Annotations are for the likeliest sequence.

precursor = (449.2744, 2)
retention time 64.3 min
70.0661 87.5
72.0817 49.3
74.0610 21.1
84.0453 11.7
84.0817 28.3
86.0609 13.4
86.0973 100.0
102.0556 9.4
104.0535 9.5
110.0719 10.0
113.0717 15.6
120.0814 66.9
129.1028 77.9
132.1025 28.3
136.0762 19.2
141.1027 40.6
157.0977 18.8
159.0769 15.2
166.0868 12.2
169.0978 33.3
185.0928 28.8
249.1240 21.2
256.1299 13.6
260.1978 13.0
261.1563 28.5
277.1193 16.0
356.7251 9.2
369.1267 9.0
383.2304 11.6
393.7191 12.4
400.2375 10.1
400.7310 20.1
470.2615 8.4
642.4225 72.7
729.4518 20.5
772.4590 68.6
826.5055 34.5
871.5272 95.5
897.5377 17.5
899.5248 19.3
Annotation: 132.10 -> y(1); 260.20 -> y(2); 642.42 -> y(6); 729.45 -> y(7); 826.51 -> y(8); 169.10 -> b(2); 256.13 -> b(3); 141.10 -> a(2); 897.54 -> precursor; 383.23 -> internal PTAL; 70.07 -> Imm-P; 74.06 -> Imm-T; 84.08 -> Imm-K-NH3; 86.10 -> Imm-L/I
Top candidate: APSPTALKL
Certainty: near certain
Elemental formula: C41H72N10O12; Theoretical neutral mass: 896.5331 Da; Share of listed intensity explained: 44%; Cleavages seen: 5 of 8; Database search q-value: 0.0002; Protein match: Enhancer of polycomb homolog 2 (EPC2, Q52LR7); Protein positions: 752-760

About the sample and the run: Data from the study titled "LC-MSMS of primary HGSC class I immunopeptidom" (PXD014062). Sample organism: Homo sapiens. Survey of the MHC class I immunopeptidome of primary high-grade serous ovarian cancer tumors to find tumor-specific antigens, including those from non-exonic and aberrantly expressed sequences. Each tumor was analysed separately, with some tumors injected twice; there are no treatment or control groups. Conditions of this sample: material: ovarian tumor tissue; clinical group: high-grade serous ovarian carcinoma; extract: MHC class I immunoprecipitated peptides (W6/32). A protease was not used on the sample before the peptides were measured. Tandem mass spectra were obtained on Q Exactive HF.